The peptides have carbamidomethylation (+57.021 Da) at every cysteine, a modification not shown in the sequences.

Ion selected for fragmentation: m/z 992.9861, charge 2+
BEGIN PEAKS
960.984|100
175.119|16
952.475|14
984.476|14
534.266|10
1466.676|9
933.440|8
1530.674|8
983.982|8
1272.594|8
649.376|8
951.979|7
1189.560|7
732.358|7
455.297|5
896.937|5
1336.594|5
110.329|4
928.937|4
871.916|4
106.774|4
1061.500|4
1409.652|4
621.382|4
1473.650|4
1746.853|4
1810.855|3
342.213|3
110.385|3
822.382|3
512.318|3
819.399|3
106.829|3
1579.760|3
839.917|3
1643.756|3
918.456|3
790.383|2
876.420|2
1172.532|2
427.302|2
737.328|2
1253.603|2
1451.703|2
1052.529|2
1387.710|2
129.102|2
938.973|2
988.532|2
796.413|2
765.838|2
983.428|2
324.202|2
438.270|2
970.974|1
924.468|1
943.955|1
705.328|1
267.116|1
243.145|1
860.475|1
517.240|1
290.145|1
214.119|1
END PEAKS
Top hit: KNVLGHM[+15.9949]QQGGSPTPFDR - confident, 99%
PTMs: oxidation on M7
Molecular formula: C84H133N27O27S
Mass error: -0.4 ppm
Bonds covered: 15 of 17
Precursor neutral mass: 1983.958 Da
Annotation: y1+ at 175.119, int NV at 214.119, b2+ at 243.145, y2+ at 290.145, b3-H2O+ at 324.202, b3+ at 342.213, a4+ at 427.302, b4-NH3+ at 438.270, b4+ at 455.297, b5+ at 512.318, y4-NH3+ at 517.240, y4+ at 534.266, a6+ at 621.382, b6+ at 649.376, y13-CH4SO++ at 705.328, y13++ at 737.328, y14++ at 765.838, y15-CH4SO++ at 790.383, b7+ at 796.413, y7+ at 819.399, y15++ at 822.382, y16-CH4SO++ at 839.917, b8-CH4SO+ at 860.475, y16++ at 871.916, y8+ at 876.420, y17-CH4SO++ at 896.937, b8+ at 924.468, y17++ at 928.937, y9+ at 933.440, p-CH4SO++ at 960.984, p-H2O++ at 983.982, p-NH3++ at 984.476, b9-CH4SO+ at 988.532, b9+ at 1052.529, y10+ at 1061.500, y11-NH3+ at 1172.532, y11+ at 1189.560, b12+ at 1253.603, y12-CH4SO+ at 1272.594, y12+ at 1336.594, b14-CH4SO+ at 1387.710, y13-CH4SO+ at 1409.652, b14+ at 1451.703, y14-CH4SO+ at 1466.676, y13+ at 1473.650, y14+ at 1530.674, y15-CH4SO+ at 1579.760, y15+ at 1643.756, b17-CH4SO+ at 1746.853, b17+ at 1810.855

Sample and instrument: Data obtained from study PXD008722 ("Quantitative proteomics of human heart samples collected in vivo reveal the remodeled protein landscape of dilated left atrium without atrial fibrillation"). Species sampled: Homo sapiens. Recorded for this sample: material: right atrium biopsy; clinical group: mitral valve regurgitation; fraction: 2. The protease here was trypsin. Precursors were fragmented using HCD; instrument: Q Exactive.